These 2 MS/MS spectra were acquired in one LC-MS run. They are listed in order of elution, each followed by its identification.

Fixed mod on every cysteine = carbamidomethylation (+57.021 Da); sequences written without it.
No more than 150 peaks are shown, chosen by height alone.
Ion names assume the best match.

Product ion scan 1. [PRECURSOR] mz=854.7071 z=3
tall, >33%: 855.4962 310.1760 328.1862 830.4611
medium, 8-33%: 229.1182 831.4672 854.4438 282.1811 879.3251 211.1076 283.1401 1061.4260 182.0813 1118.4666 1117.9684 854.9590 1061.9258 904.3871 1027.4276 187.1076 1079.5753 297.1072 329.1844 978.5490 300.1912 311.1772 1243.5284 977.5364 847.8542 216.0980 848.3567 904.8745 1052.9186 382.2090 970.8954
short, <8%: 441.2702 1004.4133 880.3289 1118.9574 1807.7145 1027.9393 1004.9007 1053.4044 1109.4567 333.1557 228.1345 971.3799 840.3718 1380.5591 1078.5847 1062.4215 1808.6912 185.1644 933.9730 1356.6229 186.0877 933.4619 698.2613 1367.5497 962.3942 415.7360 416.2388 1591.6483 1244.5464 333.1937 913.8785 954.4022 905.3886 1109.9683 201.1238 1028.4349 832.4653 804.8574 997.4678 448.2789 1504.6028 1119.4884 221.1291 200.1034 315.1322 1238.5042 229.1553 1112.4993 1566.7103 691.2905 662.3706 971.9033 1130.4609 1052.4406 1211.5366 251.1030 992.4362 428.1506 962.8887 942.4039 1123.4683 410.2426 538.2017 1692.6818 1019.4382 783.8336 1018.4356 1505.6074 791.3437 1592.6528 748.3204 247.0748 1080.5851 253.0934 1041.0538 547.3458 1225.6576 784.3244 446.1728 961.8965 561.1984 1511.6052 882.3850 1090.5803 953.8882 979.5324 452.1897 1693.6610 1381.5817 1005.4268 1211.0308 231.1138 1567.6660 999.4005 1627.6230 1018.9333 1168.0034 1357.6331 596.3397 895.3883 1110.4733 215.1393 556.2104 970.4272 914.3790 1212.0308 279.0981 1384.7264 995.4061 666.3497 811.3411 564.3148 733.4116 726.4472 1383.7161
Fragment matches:
182.0813 y(1)
201.1238 a(2)
211.1076 b(2)-H2O
229.1182 b(2)
279.0981 y(2)-H2O
297.1072 y(2)
300.1912 a(3)
310.1760 b(3)-H2O
311.1772 b(3)-H2O isotope
315.1322 int DAQ
328.1862 b(3)
329.1844 int INT
428.1506 y(3)
441.2702 b(4)
446.1728 int DAQM
452.1897 int HDAQ
538.2017 y(4)-H2O
556.2104 y(4)
879.3251 y(7)
880.3289 y(7) isotope
953.8882 y(16)^2+
992.4362 y(8)
995.4061 y(17)-H2O^2+
1004.4133 y(17)^2+
1052.4406 y(18)-H2O^2+
1052.9186 y(18)-NH3^2+
1061.4260 y(18)^2+
1061.9258 y(18)^2+ isotope
1062.4215 y(18)^2+ 2nd isotope
1109.4567 y(19)-NH3^2+
1117.9684 y(19)^2+
1118.4666 y(19)^2+ isotope
1123.4683 y(9)
1211.0308 y(21)^2+
1211.5366 y(21)^2+ isotope
1212.0308 y(21)^2+ 2nd isotope
1238.5042 y(10)
1367.5497 y(11)
1504.6028 y(12)
1505.6074 y(12) isotope
1591.6483 y(13)
1592.6528 y(13) isotope
1692.6818 y(14)
1807.7145 y(15)
Proposed peptides:
  (+42.01)-VSVINTVDTSHEDMIHDAQMDY	secure

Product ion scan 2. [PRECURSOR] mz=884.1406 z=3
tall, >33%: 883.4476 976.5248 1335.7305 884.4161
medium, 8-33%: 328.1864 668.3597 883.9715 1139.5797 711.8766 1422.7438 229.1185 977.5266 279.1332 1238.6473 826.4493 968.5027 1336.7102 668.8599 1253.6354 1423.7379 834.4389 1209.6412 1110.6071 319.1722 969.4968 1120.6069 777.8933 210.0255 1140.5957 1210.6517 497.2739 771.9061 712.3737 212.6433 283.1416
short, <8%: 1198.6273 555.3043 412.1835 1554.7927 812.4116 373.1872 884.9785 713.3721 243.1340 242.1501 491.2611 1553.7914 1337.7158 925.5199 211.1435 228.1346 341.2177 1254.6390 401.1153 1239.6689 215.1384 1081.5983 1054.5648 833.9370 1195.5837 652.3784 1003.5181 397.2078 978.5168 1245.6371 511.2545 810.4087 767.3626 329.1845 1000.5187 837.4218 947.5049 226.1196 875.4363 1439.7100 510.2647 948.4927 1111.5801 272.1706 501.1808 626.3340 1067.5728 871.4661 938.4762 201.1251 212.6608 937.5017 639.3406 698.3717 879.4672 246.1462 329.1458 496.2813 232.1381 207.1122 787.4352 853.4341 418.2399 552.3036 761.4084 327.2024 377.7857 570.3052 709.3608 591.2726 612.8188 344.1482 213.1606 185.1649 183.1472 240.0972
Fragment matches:
201.1251 a(2)
229.1185 b(2)
232.1381 y(2)
283.1416 int PQG
319.1722 y(3)
327.2024 int VNL
328.1864 b(3)
341.2177 int NLL
418.2399 y(4)
510.2647 int PQGQV
552.3036 b(5)-H2O
555.3043 y(5)
570.3052 b(5)
626.3340 y(6)
639.3406 b(6)-H2O
668.3597 y(13)^2+
668.8599 y(13)^2+ isotope
711.8766 y(14)^2+
712.3737 y(14)^2+ isotope
826.4493 y(8)
833.9370 y(16)^2+
834.4389 y(16)^2+ isotope
853.4341 b(8)-NH3
925.5199 y(9)
947.5049 y(18)^2+
1110.6071 y(11)
1209.6412 b(23)^2+
1238.6473 y(12)
1335.7305 y(13)
1422.7438 y(14)
1423.7379 y(14) isotope
1553.7914 y(15)
1554.7927 y(15) isotope
Proposed peptides:
  LDVLESVNLLMSPQGQVLSAHVSGR via the M+1 peak	probable

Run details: Biological source: Homo sapiens. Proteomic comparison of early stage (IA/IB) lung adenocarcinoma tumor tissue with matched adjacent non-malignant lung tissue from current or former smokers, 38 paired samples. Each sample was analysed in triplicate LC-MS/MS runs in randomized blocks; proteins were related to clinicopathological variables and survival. Sample conditions: material: lung tissue; clinical group: lung adenocarcinoma tumor; method: nanoLC-MS/MS, Q Exactive Plus, data-dependent, label-free. These are HCD spectra.